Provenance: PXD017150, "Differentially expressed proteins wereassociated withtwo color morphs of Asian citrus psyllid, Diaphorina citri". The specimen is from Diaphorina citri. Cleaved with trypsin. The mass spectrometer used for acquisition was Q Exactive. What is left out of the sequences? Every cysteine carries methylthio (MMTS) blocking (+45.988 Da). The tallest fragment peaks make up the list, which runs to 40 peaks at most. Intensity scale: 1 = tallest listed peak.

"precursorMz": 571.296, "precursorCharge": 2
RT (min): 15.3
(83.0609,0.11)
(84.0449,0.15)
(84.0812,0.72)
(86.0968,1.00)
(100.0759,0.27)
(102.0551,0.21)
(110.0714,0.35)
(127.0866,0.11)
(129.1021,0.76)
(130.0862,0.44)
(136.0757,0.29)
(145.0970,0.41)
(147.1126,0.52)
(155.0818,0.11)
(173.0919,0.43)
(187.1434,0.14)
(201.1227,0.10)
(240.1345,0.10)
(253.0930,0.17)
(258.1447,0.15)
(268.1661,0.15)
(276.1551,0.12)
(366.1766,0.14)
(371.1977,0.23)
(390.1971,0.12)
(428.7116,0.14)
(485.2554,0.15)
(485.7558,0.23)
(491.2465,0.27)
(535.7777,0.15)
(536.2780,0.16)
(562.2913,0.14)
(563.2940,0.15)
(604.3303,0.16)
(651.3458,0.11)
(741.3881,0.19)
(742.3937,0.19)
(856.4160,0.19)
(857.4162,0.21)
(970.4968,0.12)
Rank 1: ESLAHSIQEK (medium, 70%)
Annotation:
L/I immonium: 86.0968
y1-H2O: 129.1021
K-NH3 immonium: 84.0812
y1: 147.1126
y1-NH3: 130.0862
H immonium: 110.0714
y6++: 371.1977
a1: 102.0551
y6: 741.3881
y5: 604.3303
E-H2O immonium: 84.0449
y2-H2O: 258.1447
precursor-H2O++: 562.2913
y2: 276.1551